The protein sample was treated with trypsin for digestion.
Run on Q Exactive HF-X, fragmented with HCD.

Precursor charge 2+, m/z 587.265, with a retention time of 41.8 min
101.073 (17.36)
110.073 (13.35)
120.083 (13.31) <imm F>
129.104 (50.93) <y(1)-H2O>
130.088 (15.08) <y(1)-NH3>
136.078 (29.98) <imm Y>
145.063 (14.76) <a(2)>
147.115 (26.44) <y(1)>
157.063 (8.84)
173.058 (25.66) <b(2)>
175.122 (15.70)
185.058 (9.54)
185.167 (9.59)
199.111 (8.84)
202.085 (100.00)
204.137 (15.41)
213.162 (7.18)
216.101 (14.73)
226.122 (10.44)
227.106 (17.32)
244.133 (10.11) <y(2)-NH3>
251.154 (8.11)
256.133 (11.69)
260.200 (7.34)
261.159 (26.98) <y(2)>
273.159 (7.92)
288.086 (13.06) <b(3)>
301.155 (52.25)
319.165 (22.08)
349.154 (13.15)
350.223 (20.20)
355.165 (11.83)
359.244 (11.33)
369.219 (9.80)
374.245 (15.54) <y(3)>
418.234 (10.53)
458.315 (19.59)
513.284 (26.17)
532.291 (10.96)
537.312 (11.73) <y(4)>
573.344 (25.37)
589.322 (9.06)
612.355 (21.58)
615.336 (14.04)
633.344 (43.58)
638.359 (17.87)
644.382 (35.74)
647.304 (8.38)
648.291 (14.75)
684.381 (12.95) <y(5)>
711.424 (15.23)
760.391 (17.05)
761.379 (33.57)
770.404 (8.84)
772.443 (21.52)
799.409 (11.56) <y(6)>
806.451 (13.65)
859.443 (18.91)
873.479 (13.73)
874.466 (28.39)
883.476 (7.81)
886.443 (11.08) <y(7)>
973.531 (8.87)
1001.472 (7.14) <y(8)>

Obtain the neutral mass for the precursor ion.
1172.515 Da, obtained as 2 × (m/z − 1.00728).

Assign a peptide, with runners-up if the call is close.
N[Deamidated]GDSDFYLNK
Confidence: firm

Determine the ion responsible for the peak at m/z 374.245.
The peak at m/z 374.245 is the ion y(3), which here means the last 3 residues (LNK), charge 1+.

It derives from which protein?
Chromosome partition protein Smc (smc, A0AAW8R7D9, Carnobacterium divergens), residues 107 to 116.

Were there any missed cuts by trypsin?
No missed sites.